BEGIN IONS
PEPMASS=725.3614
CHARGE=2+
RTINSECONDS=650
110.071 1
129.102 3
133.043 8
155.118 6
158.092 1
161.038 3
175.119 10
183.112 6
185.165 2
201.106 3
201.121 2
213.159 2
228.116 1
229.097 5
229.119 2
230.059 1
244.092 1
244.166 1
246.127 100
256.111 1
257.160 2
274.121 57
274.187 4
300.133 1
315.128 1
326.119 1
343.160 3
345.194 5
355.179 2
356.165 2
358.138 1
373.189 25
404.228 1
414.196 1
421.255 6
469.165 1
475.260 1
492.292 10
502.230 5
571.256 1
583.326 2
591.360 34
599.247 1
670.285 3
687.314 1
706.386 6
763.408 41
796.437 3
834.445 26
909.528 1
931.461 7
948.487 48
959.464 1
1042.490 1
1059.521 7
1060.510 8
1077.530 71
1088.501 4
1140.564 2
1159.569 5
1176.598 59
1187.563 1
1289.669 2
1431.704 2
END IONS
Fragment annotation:
- a1, 133.043
- y1-NH3, 158.092
- y1, 175.119
- LV-CO internal, 185.165
- VE-CO internal, 201.121
- LV internal, 213.159
- VE internal, 229.119
- EN internal, 244.092
- a2, 246.127
- b2-H2O, 256.111
- y2-NH3, 257.160
- b2, 274.121
- y2, 274.187
- ENA internal, 315.128
- VEN internal, 343.160
- a3, 345.194
- b3-H2O, 355.179
- NAGD internal, 358.138
- b3, 373.189
- y3-NH3, 404.228
- VENA internal, 414.196
- y3, 421.255
- y4-NH3, 475.260
- y4, 492.292
- b4, 502.230
- y5, 591.360
- b5-NH3, 599.247
- b6-NH3, 670.285
- b6, 687.314
- y6, 706.386
- y7, 763.408
- y8, 834.445
- y9-NH3, 931.461
- y9, 948.487
- y10-H2O, 1059.521
- y10-NH3, 1060.510
- y10, 1077.530
- y11-NH3, 1159.569
- y11, 1176.598
Leading candidate: C(cam)LVENAGDVAFVR [99%]
Modifications: carbamidomethylation on C1
Share of listed intensity explained: 91%
Backbone bonds with an ion: 11 of 12
Measured neutral mass: 1448.708 Da
Order taken from the database: C1-L2

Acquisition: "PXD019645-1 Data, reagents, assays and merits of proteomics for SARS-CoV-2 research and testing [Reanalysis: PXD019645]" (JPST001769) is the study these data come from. The digest was prepared with trypsin. Spectrometer: Orbitrap Fusion Lumos.